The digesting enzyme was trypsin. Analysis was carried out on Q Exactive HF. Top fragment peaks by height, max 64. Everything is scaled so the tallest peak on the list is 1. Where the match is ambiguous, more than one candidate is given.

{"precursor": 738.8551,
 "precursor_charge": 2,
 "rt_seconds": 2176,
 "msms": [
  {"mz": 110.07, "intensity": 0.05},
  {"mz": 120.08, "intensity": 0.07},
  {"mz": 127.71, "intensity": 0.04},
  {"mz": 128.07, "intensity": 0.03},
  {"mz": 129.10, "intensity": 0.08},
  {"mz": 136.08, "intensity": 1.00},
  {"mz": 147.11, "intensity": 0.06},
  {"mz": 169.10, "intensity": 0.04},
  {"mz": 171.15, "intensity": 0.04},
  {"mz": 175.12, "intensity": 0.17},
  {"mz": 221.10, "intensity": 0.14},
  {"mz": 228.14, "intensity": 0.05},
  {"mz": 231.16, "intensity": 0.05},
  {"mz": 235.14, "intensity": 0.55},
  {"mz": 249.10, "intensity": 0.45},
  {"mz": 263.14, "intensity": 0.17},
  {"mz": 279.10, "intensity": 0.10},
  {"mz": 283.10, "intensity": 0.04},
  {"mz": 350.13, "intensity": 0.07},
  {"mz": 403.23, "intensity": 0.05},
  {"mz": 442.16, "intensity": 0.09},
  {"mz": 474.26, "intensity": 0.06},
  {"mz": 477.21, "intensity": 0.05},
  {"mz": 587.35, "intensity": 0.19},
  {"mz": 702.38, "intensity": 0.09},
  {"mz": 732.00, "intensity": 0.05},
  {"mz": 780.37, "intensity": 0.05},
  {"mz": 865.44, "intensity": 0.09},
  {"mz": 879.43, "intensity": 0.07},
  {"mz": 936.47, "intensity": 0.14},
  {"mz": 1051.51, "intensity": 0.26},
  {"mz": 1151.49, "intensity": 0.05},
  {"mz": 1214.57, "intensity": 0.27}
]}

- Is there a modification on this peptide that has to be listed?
  No reportable modification.

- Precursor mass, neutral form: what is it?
  1475.696 Da, from (m/z − 1.00728) × 2.

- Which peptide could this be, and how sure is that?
  VYYDAYDLGLER
Posterior probability: 0.99

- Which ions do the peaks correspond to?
  y1 = 175.12, y4 = 474.26, y5 = 587.35, y6 = 702.38, y7 = 865.44, y8 = 936.47, y9 = 1051.51, y10 = 1214.57, b2 = 263.14, a2 = 235.14, internal-YD = 279.10, internal-YDA = 350.13, internal-YYD = 442.16, immonium Y = 136.08

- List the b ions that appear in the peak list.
  b2.

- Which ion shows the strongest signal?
  m/z 136.08 is identified as immonium Y, representing the immonium ion of tyrosine.